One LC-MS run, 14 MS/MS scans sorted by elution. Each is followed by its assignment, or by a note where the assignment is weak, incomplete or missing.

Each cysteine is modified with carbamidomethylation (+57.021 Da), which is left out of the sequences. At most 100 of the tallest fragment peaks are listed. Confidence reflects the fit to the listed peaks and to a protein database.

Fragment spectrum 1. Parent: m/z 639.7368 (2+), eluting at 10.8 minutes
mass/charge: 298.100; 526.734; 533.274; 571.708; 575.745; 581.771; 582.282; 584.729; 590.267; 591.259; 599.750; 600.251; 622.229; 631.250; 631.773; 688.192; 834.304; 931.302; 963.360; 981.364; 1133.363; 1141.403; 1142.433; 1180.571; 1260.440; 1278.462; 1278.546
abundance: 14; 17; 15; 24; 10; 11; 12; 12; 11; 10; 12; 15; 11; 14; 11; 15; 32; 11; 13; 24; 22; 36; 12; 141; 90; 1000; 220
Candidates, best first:
- HCFY[+79.9663]QNSDK 90%
Calculated monoisotopic mass: 1277.4536 Da; Neutral mass: 1277.459 Da
Ions assigned: 834.304 is y(6), 981.364 is y(7), 1141.403 is y(8), 298.100 is b(2), 688.192 is b(4), 963.360 is y(7)-18, 1278.462 is parent

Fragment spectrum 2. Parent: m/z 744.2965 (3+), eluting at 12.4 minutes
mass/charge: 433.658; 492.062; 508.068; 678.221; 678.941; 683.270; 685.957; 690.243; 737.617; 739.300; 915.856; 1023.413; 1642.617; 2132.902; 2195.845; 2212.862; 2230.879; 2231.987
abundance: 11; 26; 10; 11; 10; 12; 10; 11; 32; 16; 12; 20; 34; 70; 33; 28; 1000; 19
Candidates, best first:
- GQSQTS[+79.9663]PDHRSDTSS[+79.9663]PEVR 15%
- GQSQTSPDHRS[+79.9663]DTSS[+79.9663]PEVR 15%
- GQSQTSPDHRSDTS[+79.9663]S[+79.9663]PEVR 5%
- GQSQTSPDHRSDT[+79.9663]SS[+79.9663]PEVR 5%
The fragments leave the site open.
Neutral mass: 2229.868 Da
Ions assigned for the leading candidate: 915.856 is y(15)^2, 1023.413 is y(17)^2, 739.300 is b(13)^2, 2230.879 is parent

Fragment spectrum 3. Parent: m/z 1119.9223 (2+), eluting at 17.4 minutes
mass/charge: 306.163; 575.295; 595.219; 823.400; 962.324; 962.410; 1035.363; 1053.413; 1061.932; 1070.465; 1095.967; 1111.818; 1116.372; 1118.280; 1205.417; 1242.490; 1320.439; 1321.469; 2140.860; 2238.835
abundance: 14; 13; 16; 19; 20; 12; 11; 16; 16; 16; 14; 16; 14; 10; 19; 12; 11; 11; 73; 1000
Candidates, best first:
- EVGSTETSQDGDASSS[+79.9663]EGEMR 25%
- EVGSTETSQDGDAS[+79.9663]SSEGEMR 20%
- EVGSTETSQDGDASS[+79.9663]SEGEMR 15%
The fragments leave the site open.
Neutral mass: 2237.830 Da
Ions assigned for the leading candidate: 306.163 is y(2), 962.324 is y(8), 1205.417 is y(11), 1320.439 is y(12), 2238.835 is parent

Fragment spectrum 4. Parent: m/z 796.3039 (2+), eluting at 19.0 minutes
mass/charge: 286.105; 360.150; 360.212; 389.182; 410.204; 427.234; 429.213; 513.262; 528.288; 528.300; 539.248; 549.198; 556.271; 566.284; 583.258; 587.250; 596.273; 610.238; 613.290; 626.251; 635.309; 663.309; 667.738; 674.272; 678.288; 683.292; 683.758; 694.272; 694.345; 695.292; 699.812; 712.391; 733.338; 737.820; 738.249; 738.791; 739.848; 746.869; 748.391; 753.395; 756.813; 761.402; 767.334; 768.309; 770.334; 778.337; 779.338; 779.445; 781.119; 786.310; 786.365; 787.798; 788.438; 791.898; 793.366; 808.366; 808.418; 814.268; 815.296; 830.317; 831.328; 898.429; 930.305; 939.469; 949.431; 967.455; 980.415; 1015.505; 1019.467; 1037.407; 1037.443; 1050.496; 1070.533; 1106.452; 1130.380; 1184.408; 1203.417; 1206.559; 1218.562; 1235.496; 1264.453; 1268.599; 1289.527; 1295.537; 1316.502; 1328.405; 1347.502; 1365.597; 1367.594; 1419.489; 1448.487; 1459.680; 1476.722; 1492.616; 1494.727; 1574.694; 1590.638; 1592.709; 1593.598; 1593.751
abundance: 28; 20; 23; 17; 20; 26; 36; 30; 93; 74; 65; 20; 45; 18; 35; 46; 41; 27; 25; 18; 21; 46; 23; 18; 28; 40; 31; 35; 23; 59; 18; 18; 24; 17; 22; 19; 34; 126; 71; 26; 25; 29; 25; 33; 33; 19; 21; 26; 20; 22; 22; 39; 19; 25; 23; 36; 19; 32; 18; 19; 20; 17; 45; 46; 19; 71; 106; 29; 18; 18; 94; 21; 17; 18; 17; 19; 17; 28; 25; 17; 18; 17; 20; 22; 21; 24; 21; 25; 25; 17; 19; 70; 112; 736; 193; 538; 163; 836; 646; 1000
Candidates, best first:
- KMES[+79.9663]EEDSNWEK 90%
Calculated monoisotopic mass: 1590.5909 Da; Neutral mass: 1590.593 Da
Ions assigned: 663.309 is y(5), 778.337 is y(6), 1203.417 is y(9), 389.182 is b(3), 814.268 is b(6), 1130.380 is b(9), 587.250 is b(5)-98, 831.328 is b(7)-98, 1347.502 is b(11)-98, 787.798 is parent-17^2

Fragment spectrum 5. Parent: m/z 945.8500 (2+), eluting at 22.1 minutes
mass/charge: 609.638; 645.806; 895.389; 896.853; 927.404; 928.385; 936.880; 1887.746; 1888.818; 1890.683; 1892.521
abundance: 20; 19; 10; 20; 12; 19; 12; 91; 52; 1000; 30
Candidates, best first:
- YY[+79.9663]DSRPGGY[+79.9663]GYGYGR 10%
- YY[+79.9663]DSRPGGYGY[+79.9663]GYGR 5%
- YY[+79.9663]DSRPGGYGYGY[+79.9663]GR 5%
- YYDSRPGGY[+79.9663]GY[+79.9663]GYGR 5%
The fragments leave the site open.
Neutral mass: 1889.685 Da
Ions assigned for the leading candidate: 896.853 is parent-98^2, 1890.683 is parent

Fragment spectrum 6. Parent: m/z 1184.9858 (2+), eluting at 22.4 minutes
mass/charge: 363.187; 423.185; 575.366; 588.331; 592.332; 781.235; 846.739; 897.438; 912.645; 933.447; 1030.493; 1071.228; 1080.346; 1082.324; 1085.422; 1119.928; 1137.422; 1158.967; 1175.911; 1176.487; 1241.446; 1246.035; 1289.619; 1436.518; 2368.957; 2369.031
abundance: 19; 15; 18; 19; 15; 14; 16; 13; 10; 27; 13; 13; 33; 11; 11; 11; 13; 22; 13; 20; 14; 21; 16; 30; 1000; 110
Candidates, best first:
- LSSLSSQTEPTSAGDQYDCS[+79.9663]R 30%
- LSSLSSQTEPTSAGDQY[+79.9663]DCSR 30%
The fragments leave the site open.
Neutral mass: 2367.957 Da
Ions assigned for the leading candidate: 1080.346 is y(8), 1436.518 is y(12), 933.447 is b(9), 1030.493 is b(10), 1289.619 is b(13), 1119.928 is y(20)-17^2, 1176.487 is parent-17^2, 2368.957 is parent

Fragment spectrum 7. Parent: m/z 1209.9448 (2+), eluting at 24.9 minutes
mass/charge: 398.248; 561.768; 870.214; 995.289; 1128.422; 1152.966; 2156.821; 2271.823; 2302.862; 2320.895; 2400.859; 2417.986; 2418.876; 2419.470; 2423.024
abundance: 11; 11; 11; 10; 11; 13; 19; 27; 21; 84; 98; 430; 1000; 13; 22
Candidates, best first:
- QIRPCTSLS[+79.9663]DGEEDEDDEDE 25%
- QIRPCTS[+79.9663]LSDGEEDEDDEDE 25%
- QIRPCT[+79.9663]SLSDGEEDEDDEDE 10%
The fragments leave the site open.
Neutral mass: 2417.875 Da
Ions assigned for the leading candidate: 995.289 is y(8), 398.248 is b(3), 2156.821 is b(18), 2271.823 is b(19), 2418.876 is parent

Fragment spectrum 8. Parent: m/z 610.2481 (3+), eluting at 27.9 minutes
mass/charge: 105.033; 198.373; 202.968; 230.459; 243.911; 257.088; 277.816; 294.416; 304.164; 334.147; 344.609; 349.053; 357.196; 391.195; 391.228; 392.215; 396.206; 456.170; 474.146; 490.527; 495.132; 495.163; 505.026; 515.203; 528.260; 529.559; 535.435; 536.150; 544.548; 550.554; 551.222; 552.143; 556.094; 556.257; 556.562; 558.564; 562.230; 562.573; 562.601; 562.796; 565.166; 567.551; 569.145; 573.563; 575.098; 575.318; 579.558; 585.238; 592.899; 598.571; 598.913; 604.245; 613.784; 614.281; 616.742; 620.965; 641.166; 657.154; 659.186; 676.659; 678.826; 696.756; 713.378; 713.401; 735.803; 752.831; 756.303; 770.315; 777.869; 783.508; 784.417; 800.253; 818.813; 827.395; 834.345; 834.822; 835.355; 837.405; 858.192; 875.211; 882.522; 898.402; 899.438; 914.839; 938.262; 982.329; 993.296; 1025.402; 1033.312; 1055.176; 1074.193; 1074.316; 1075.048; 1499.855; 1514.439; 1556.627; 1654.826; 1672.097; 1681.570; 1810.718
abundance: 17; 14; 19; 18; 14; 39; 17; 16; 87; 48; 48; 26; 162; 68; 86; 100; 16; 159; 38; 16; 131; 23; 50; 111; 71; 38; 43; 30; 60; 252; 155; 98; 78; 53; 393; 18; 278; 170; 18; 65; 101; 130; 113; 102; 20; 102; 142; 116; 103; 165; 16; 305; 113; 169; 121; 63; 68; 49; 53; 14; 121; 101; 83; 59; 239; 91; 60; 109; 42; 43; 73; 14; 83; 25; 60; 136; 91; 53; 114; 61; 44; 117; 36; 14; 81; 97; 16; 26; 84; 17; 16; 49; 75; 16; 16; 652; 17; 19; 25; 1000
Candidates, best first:
- GSQSY[+79.9663]Y[+79.9663]TVAHAISER 50%
- GSQS[+79.9663]YY[+79.9663]TVAHAISER 25%
- GS[+79.9663]QSYY[+79.9663]TVAHAISER 5%
The fragments leave the site open.
Neutral mass: 1827.722 Da
Ions assigned for the leading candidate: 304.164 is y(2), 391.195 is y(3), 575.318 is y(5), 392.215 is y(7)^2, 613.784 is y(10)^2, 1556.627 is y(12), 562.230 is y(13)^3, 818.813 is b(14)-18^2, 604.245 is parent-18^3, 614.281 is y(10)^2+i

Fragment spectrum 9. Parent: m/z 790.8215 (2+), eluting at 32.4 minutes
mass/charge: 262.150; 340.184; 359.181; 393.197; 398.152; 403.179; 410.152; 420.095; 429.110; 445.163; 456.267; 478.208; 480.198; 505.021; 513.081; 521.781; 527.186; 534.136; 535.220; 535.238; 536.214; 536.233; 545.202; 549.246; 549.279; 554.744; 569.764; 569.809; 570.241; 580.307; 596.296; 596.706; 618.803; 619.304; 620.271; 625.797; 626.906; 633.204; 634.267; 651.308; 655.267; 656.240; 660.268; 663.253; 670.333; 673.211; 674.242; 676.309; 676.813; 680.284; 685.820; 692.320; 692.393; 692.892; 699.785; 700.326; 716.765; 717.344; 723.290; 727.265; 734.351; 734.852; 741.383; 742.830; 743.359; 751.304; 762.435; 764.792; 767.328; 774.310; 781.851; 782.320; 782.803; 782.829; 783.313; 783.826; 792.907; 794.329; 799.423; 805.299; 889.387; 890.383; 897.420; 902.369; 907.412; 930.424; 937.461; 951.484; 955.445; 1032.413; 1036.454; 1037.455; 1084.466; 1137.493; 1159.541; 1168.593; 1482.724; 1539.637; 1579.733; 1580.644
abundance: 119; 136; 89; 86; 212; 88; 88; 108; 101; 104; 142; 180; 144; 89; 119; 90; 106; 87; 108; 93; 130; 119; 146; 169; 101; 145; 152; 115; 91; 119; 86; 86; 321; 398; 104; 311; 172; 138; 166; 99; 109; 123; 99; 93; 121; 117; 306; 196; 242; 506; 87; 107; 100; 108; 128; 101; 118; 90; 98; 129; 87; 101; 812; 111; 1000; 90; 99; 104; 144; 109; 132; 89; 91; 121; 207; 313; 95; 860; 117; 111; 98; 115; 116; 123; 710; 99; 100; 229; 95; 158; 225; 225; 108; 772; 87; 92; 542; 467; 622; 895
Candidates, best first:
- Y[+79.9663]SLTELNMAGCNK 70%
- YS[+79.9663]LTELNMAGCNK 20%
The fragments leave the site open.
Neutral mass: 1579.628 Da
Ions assigned for the leading candidate: 478.208 is y(4), 549.246 is y(5), 680.284 is y(6), 794.329 is y(7), 907.412 is y(8), 1036.454 is y(9), 1137.493 is y(10), 625.797 is y(11)^2, 545.202 is b(4), 674.242 is b(5), 1032.413 is b(8), 663.253 is y(6)-17, 890.383 is y(8)-17, 527.186 is b(4)-18, 782.320 is parent-17^2, 1580.644 is parent, 1037.455 is y(9)+i

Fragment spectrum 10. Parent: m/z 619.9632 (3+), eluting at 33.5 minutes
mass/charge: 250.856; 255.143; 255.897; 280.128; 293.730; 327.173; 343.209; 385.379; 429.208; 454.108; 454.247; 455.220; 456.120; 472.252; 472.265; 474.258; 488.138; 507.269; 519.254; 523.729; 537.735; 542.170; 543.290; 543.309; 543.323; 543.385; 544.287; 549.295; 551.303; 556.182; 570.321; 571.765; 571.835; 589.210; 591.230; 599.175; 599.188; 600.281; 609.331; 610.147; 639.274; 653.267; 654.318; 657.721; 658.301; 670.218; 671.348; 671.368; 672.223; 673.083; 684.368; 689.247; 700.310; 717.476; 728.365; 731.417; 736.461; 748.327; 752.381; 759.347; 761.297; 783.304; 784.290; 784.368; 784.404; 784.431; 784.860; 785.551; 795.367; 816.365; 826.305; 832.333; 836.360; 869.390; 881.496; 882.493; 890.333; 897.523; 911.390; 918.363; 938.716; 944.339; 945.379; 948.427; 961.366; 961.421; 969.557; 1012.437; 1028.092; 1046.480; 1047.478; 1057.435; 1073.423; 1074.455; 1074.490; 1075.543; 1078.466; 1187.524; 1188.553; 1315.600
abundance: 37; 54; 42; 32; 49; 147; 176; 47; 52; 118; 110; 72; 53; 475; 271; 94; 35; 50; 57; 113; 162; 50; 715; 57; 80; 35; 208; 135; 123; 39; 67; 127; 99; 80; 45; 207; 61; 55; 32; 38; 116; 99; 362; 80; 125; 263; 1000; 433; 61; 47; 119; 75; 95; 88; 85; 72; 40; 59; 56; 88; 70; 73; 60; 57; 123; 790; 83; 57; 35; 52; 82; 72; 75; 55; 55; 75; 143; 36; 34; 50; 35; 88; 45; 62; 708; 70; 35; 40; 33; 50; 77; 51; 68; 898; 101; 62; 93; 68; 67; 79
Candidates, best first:
- Y[+79.9663]KPYEEALLQAEAPR 65%
- YKPY[+79.9663]EEALLQAEAPR 30%
The fragments leave the site open.
Neutral mass: 1856.868 Da
Ions assigned for the leading candidate: 343.209 is y(3), 472.252 is y(4), 543.290 is y(5), 671.348 is y(6), 784.431 is y(7), 897.523 is y(8), 549.295 is y(10)^2, 761.297 is b(5), 890.333 is b(6), 961.366 is b(7), 1074.455 is b(8), 537.735 is b(8)^2, 1187.524 is b(9), 1315.600 is b(10), 658.301 is b(10)^2, 255.143 is y(2)-17, 454.247 is y(4)-18, 455.220 is y(4)-17, 654.318 is y(6)-17, 327.173 is y(6)-18^2, 944.339 is b(7)-17, 1057.435 is b(8)-17, 784.860 is b(13)-18^2

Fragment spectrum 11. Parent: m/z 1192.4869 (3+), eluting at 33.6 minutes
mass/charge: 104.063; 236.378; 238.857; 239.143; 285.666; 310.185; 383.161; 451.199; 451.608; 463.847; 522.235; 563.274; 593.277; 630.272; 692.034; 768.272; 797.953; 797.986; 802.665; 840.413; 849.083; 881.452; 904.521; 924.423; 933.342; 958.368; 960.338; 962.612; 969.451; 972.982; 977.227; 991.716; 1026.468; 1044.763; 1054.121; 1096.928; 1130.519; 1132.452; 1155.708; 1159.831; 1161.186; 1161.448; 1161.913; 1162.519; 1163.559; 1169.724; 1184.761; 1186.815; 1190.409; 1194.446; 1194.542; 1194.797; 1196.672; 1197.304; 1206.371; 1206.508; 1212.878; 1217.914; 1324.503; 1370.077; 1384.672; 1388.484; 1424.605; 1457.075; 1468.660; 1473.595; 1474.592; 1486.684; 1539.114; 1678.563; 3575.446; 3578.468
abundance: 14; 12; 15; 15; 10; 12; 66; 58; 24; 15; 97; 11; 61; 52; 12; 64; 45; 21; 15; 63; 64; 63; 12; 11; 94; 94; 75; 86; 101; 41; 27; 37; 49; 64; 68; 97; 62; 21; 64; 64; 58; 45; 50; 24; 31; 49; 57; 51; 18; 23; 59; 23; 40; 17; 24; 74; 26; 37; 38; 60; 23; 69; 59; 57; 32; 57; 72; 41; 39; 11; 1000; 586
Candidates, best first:
- AATEQEPLEGTEQTLDAEEEQEES[+79.9663]EEAACGSK 60%
Neutral mass: 3574.439 Da
Ions assigned: 451.199 is y(4), 522.235 is y(5), 593.277 is y(6), 1473.595 is y(26)^2, 630.272 is b(6), 840.413 is b(8), 969.451 is b(9), 1026.468 is b(10), 1424.605 is y(26)-98^2, 1468.660 is b(14)-17, 1159.831 is parent-98^3, 1186.815 is parent-17^3, 3575.446 is parent

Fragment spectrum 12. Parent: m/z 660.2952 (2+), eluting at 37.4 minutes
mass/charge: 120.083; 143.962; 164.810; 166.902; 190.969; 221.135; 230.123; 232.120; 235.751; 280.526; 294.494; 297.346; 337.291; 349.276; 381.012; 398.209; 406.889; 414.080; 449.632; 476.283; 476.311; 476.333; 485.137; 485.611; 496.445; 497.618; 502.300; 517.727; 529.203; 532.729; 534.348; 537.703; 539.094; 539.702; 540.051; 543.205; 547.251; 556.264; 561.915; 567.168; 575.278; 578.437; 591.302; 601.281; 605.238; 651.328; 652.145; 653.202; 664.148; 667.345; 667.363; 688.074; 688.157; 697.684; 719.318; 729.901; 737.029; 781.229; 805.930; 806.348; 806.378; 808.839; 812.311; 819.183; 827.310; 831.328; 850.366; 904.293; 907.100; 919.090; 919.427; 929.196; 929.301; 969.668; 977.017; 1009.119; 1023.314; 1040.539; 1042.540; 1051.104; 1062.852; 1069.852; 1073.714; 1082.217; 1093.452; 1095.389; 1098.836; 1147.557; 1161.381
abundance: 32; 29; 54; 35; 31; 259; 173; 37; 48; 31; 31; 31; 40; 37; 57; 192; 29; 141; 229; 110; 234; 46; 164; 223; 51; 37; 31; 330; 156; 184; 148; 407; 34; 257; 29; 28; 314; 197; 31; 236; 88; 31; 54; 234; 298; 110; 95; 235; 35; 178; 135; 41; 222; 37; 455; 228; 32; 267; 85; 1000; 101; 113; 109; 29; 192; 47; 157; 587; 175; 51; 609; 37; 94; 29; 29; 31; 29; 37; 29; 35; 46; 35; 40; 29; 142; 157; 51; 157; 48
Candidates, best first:
- GDLDISY[+79.9663]ITSR 99%
Calculated monoisotopic mass: 1318.5806 Da; Neutral mass: 1318.576 Da
Ions assigned: 476.283 is y(4), 719.318 is y(5), 806.348 is y(6), 919.427 is y(7), 517.727 is y(8)^2, 1147.557 is y(9), 601.281 is b(6)

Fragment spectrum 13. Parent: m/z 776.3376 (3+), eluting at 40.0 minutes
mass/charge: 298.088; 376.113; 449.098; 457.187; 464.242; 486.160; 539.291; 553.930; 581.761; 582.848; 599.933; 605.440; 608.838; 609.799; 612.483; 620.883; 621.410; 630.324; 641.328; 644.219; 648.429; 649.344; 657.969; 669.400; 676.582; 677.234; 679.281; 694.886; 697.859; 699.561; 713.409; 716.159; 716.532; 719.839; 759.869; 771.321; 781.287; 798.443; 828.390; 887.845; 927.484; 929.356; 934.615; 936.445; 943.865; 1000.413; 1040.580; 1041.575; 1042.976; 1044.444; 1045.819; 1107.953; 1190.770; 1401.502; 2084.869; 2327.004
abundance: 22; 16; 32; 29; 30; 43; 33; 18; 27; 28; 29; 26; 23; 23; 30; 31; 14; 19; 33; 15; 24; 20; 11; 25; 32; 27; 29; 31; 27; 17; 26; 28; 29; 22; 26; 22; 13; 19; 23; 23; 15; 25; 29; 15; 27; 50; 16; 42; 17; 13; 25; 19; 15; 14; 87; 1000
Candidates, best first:
- IEY[+79.9663]DAY[+79.9663]RTDLEELNLGPR 85%
Calculated monoisotopic mass: 2325.9920 Da; Neutral mass: 2325.991 Da
Ions assigned: 669.400 is y(6), 798.443 is y(7), 927.484 is y(8), 464.242 is y(8)^2, 828.390 is y(13)^2, 2084.869 is y(16), 486.160 is b(3), 644.219 is b(9)^2, 539.291 is y(5)-17

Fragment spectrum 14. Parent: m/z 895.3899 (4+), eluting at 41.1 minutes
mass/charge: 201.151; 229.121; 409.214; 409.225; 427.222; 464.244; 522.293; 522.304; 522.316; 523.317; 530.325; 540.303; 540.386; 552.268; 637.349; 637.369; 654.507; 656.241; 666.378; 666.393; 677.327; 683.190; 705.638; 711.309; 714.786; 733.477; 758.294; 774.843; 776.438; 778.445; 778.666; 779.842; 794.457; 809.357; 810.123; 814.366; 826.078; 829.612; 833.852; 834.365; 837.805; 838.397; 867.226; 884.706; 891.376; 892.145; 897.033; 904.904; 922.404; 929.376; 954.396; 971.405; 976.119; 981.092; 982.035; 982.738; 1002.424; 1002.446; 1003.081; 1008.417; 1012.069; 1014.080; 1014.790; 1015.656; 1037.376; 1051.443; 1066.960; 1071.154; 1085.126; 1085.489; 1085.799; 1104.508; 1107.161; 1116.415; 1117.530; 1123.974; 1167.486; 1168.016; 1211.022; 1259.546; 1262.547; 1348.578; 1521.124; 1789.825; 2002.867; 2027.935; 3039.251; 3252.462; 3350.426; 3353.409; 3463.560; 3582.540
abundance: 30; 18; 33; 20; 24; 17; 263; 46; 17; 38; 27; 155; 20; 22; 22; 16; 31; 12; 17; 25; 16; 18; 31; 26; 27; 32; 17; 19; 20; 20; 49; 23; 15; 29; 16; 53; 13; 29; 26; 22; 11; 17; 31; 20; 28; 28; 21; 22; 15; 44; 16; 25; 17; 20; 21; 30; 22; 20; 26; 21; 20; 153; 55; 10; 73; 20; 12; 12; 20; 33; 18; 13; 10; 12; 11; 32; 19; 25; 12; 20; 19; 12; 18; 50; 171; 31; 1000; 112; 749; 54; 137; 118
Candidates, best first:
- DLPTIPGVTS[+79.9663]PSSDEPPMEASQSHLRNS[+79.9663]PEDK 65%
- DLPTIPGVT[+79.9663]SPSSDEPPMEASQSHLRNS[+79.9663]PEDK 10%
- DLPTIPGVTS[+79.9663]PSSDEPPMEASQS[+79.9663]HLRNSPEDK 10%
The fragments leave the site open.
Neutral mass: 3577.530 Da
Ions assigned for the leading candidate: 1262.547 is y(10), 774.843 is y(13)^2, 2002.867 is y(17), 711.309 is y(18)^3, 1123.974 is y(19)^2, 1167.486 is y(20)^2, 778.666 is y(20)^3, 1211.022 is y(21)^2, 1259.546 is y(22)^2, 929.376 is y(24)^3, 3039.251 is y(27), 1051.443 is y(28)^3, 1085.126 is y(29)^3, 3350.426 is y(30), 3463.560 is y(31), 229.121 is b(2), 427.222 is b(4), 540.303 is b(5), 637.349 is b(6), 3252.462 is y(30)-98, 409.214 is b(4)-18, 522.293 is b(5)-18

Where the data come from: Sample species: Homo sapiens. Sample conditions: strain: HEK293T; material: cell lysate; extract: TiO2 phosphopeptide enrichment. The proteins had been digested by trypsin.